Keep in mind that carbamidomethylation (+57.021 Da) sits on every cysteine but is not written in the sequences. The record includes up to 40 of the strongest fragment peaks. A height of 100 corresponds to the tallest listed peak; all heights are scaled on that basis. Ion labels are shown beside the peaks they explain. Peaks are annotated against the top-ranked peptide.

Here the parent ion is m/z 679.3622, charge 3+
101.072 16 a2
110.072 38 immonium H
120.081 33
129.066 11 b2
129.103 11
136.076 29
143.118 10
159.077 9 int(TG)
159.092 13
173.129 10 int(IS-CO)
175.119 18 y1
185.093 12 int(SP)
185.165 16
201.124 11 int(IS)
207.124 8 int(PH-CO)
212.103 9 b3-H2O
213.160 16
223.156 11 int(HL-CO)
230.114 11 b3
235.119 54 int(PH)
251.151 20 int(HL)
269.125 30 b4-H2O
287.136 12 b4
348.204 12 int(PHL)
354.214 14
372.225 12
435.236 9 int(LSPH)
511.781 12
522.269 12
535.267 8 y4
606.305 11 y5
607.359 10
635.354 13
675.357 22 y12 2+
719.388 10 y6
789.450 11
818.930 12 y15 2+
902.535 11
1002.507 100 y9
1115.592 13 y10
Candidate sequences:
1) GATGISLSPHLPGELAICSR, near certain
Modifications: only the fixed ones | Bonds covered: 11 of 19 | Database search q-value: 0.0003 | Protein's organism: Homo sapiens | Residues the ladder does not order: G1-A2, S6-S8, P9-H10, P12-E14, I17-S19

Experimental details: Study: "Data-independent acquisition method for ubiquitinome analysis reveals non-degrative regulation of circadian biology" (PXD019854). Organism: Homo sapiens. Recorded for this sample: strain: U2OS; material: cells; treatment: MG132 (proteasome inhibitor); dose: 10 µM; time: 4 h; medium: DMEM with 10% fetal bovine serum; extract: diGly (K-ε-GG) antibody enrichment; fraction: pool P1. Protein digestion was performed with trypsin. The spectra come from Q Exactive, and fragmentation was by HCD.